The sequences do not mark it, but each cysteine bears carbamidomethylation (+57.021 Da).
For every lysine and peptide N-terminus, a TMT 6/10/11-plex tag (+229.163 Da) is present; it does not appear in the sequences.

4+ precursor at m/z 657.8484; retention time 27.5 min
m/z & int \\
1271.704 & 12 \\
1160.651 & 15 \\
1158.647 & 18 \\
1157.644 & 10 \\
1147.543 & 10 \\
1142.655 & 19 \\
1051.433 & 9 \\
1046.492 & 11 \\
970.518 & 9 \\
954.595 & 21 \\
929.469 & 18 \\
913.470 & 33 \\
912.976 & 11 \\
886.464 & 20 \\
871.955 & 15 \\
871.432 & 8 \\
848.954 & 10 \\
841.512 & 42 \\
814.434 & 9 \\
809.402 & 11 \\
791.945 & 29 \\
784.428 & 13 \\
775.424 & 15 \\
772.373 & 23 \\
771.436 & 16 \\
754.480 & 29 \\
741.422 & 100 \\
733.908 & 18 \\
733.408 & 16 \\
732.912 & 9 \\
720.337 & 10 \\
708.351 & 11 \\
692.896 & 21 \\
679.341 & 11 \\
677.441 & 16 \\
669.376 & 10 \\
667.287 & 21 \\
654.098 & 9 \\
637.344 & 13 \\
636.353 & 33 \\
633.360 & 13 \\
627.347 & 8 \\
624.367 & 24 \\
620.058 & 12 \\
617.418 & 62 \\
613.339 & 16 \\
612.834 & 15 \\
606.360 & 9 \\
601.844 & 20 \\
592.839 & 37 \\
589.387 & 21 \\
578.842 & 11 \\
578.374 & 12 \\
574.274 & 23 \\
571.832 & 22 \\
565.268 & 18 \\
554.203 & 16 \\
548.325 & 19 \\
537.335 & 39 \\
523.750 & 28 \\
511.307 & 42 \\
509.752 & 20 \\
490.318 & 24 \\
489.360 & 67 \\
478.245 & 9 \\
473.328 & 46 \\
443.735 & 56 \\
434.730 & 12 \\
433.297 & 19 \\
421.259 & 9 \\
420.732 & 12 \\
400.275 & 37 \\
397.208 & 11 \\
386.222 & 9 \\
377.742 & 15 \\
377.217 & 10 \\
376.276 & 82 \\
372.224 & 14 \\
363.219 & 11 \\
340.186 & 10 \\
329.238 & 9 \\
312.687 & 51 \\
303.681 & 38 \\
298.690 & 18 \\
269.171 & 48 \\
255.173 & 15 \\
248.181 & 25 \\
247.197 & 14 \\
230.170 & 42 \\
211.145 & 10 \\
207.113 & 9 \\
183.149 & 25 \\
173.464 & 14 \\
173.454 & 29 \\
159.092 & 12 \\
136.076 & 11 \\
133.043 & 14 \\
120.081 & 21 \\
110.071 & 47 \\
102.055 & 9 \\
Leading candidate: VAHSFN[Deamidated]CTPIEGMLSHQLK, 99%
Modifications: deamidation on N6 | Chemical formula: C110[13C]8H188N28[15N]2O33S2 | Species: Homo sapiens | Neutral mass: 2627.364 Da
Fragment annotation: {"y11^2+": 741.422, "y1": 376.276, "y2": 489.360, "y3": 617.418, "b6^2+": 443.735, "b4^2+": 312.687, "b3^2+": 269.171, "imm. H": 110.071, "y5": 841.512, "whole tag": 230.170, "b3": 537.335, "b4-H2O^2+": 303.681, "b2": 400.275, "y9^2+": 636.353, "y4": 754.480, "y12^2+": 791.945, "b7^2+": 523.750, "internal PI-CO": 183.149, "b4": 624.367, "b12^2+": 772.373, "b8^2+": 574.274, "y8^2+": 571.832, "imm. F": 120.081, "y10^2+": 692.896, "y6": 954.595, "b6": 886.464, "y8": 1142.655, "b8-H2O^2+": 565.268, "y14^2+": 929.469, "b5": 771.436, "y4^2+": 377.742, "y13^2+": 871.955, "imm. C(cam)": 133.043, "b6-H2O^2+": 434.730, "y9": 1271.704, "b10^2+": 679.341, "internal PIEG": 397.208, "b7": 1046.492, "b5-H2O^2+": 377.217, "b8": 1147.543, "internal PIE": 340.186, "internal PI": 211.145, "b5^2+": 386.222, "b4-H2O": 606.360, "y5^2+": 421.259, "b1": 329.238, "imm. E": 102.055, "y11-NH3^2+": 732.912, "y9-H2O^2+": 627.347}

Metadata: Organism(s): Homo sapiens. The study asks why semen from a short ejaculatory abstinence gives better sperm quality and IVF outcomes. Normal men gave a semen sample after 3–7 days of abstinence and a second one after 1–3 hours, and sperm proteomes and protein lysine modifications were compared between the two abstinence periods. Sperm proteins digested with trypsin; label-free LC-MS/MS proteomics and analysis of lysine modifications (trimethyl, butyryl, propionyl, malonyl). Sample conditions: material: sperm from semen; clinical group: normal. Protein cleavage by trypsin. Run on Orbitrap Fusion, fragmented with HCD.